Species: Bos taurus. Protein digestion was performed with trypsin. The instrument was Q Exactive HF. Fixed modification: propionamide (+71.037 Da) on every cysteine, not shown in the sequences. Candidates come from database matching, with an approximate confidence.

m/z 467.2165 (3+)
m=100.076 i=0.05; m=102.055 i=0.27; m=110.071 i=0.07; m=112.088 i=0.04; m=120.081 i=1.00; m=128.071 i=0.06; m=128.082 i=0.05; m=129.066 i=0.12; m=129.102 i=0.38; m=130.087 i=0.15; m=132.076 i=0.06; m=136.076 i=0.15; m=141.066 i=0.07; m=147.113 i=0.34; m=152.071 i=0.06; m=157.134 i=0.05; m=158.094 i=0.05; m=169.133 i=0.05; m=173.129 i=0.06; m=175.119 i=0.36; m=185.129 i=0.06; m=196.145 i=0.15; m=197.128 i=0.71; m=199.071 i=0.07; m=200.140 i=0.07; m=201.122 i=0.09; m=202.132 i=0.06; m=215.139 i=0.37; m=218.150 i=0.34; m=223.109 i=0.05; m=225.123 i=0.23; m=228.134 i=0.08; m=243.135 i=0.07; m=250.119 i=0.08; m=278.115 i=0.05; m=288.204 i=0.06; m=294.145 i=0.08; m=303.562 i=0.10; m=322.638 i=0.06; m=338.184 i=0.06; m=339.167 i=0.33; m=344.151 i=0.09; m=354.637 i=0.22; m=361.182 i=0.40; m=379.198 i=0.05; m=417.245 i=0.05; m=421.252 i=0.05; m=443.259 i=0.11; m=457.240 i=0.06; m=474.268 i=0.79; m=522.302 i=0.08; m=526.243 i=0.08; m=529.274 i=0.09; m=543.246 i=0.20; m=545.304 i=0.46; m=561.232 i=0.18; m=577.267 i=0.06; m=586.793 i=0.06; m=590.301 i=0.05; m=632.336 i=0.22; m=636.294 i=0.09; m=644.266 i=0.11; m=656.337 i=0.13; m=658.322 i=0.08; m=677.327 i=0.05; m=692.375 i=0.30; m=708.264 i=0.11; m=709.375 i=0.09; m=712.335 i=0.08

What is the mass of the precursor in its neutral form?
By the relation M = (m/z − 1.00728) × 3, M is 1398.628 Da.

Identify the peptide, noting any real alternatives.
VGM[Oxidation]EQM[Oxidation]FALGER
Match probability: 99%

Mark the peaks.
[(175.119, "y1"), (361.182, "y3"), (474.268, "y4"), (545.304, "y5"), (692.375, "y6"), (561.232, "b5"), (708.264, "b6"), (158.094, "y1-NH3"), (344.151, "y3-NH3"), (457.240, "y4-NH3"), (644.266, "b6-CH4SO"), (129.102, "a2"), (102.055, "E immonium"), (112.088, "R-NH3 immonium"), (120.081, "F immonium")]